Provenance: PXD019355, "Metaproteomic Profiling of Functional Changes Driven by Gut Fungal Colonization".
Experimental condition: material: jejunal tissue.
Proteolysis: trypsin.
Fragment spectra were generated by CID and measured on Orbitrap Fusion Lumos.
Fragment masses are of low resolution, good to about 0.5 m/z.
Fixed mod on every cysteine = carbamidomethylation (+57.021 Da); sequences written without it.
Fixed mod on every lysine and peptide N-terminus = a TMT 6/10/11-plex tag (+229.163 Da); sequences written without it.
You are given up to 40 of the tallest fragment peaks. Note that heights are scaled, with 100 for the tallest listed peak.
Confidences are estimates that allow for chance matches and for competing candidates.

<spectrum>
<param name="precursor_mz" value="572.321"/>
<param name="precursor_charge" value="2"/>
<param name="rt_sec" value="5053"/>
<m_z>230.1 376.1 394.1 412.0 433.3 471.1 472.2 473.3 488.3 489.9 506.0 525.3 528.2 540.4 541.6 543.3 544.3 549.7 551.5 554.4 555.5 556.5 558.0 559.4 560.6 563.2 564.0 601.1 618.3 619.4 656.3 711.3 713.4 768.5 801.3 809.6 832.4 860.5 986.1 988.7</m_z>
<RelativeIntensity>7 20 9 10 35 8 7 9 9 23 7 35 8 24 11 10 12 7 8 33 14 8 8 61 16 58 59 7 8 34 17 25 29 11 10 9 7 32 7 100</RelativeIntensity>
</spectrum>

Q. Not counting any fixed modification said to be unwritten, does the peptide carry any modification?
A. No reportable modification.

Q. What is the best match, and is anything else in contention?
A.
#1 LEALGFQH | near certain, 99%

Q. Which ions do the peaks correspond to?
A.
ion	m/z
y4-NH3	471.1
y4	488.3
b3-H2O	525.3
b3	543.3
p-H2O++	563.2
b4	656.3
b5	713.4
y7	801.3
a6	832.4
b6	860.5
b7	988.7

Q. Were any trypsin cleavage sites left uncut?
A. None were missed.